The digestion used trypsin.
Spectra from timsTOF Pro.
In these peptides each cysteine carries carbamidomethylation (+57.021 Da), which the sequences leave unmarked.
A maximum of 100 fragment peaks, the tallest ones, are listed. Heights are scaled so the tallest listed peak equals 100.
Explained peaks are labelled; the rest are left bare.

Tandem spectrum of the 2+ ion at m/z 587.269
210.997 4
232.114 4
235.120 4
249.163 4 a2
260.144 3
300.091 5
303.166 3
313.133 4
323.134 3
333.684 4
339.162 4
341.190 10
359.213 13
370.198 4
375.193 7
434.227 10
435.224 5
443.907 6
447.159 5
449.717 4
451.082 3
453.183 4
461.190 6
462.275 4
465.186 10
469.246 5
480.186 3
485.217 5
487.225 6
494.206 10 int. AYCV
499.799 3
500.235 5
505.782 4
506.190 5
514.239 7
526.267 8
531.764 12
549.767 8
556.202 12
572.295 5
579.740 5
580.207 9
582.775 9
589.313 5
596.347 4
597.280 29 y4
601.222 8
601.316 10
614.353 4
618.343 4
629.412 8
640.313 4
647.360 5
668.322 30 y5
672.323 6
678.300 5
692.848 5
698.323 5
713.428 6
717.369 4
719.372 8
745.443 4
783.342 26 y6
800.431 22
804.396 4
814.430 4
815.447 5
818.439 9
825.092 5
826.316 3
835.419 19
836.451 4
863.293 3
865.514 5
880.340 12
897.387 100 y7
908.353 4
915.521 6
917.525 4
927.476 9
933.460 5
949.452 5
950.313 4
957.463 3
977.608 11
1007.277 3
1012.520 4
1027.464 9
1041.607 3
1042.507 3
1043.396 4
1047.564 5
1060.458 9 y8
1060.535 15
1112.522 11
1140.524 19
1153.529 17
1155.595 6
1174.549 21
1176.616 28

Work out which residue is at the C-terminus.
R, arginine.

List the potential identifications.
LYNDAYCVR 0.99

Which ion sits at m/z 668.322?
At m/z 668.322 the ion is y5, which denotes the last 5 residues (AYCVR), charge 1+.

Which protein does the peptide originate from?
VCBS repeat-containing protein (SAMN05444388_10894, A0A1M5RC92), residues 143 to 151.

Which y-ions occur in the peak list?
y4, y5, y6, y7 and y8.